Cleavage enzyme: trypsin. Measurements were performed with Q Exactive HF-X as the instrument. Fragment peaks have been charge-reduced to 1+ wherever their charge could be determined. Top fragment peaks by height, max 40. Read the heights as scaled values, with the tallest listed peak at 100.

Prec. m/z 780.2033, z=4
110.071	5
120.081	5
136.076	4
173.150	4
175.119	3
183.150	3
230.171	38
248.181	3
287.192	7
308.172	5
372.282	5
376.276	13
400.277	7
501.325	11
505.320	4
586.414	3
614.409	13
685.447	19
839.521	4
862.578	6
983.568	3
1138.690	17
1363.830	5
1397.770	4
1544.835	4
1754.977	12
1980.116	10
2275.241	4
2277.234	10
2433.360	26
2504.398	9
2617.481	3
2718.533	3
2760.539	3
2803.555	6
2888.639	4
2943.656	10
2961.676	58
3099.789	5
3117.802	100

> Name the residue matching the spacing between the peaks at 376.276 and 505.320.
The residue mass of glutamate (E) is 129.043, which matches the gap of 129.044.

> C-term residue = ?
Residue: lysine (K).

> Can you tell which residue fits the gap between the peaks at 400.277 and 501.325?
The gap amounts to 101.048; the matching residue is threonine (T) at residue mass 101.048.

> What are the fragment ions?
376.276 is y1; 505.320 is y2; 862.578 is y3; 1138.690 is y5; 1397.770 is y8; 1544.835 is y9; 1754.977 is y11; 2433.360 is y18; 2504.398 is y19; 2617.481 is y20; 2718.533 is y21; 287.192 is b1; 400.277 is b2; 501.325 is b3; 614.409 is b4; 685.447 is b5; 839.521 is b7; 1363.830 is b12; 1980.116 is b18; 372.282 is a2; 586.414 is a4; 3117.802 is precursor; 120.081 is immonium F; 230.171 is tag ion

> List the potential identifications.
[+229.1629]-GLTLAPGLSPARPLFGSDFEK[+229.1629]EK[+229.1629]
Estimated probability: 99%